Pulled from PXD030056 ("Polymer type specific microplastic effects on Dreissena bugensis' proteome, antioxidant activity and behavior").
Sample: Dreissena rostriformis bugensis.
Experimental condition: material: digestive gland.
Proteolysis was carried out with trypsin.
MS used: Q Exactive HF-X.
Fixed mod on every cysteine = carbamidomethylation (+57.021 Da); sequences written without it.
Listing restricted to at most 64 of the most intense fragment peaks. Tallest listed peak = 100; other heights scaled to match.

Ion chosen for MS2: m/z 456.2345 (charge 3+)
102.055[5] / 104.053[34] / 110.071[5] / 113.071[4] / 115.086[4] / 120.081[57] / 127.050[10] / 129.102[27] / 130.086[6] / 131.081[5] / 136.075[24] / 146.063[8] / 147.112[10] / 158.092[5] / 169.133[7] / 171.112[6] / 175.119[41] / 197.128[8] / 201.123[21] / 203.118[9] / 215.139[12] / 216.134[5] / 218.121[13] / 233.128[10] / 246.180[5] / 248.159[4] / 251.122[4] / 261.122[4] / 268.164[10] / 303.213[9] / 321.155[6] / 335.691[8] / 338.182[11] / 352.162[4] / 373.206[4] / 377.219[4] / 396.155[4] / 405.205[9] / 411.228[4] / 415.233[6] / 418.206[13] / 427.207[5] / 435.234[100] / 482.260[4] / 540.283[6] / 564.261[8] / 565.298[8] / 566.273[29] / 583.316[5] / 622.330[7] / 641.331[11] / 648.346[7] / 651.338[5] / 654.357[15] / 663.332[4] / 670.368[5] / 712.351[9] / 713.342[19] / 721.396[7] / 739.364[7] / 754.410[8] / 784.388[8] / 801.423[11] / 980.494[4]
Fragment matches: 104.053: immonium M | 120.081: immonium F | 136.075: immonium Y | 158.092: y1-NH3 | 169.133: internal PV-CO | 171.112: internal VA | 175.119: y1 | 197.128: internal PV | 216.134: internal SK | 218.121: y3++ | 233.128: internal PY-CO | 261.122: internal PY | 268.164: internal PVA | 321.155: y2-NH3 | 338.182: y2 | 415.233: internal PVAF | 418.206: y3-NH3 | 435.234: y3 | 566.273: y4 | 583.316: b6 | 654.357: b7 | 713.342: y5 | 801.423: b8 | 980.494: y8
Best candidate: GNSKPVAFMPYR (99%)
Mods: none
Calculated mass: 1365.6863 Da
Precursor mass error: -3.4 ppm
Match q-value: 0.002
Measured neutral mass: 1365.682 Da
Order not shown by the fragments: G1-K4, P5-V6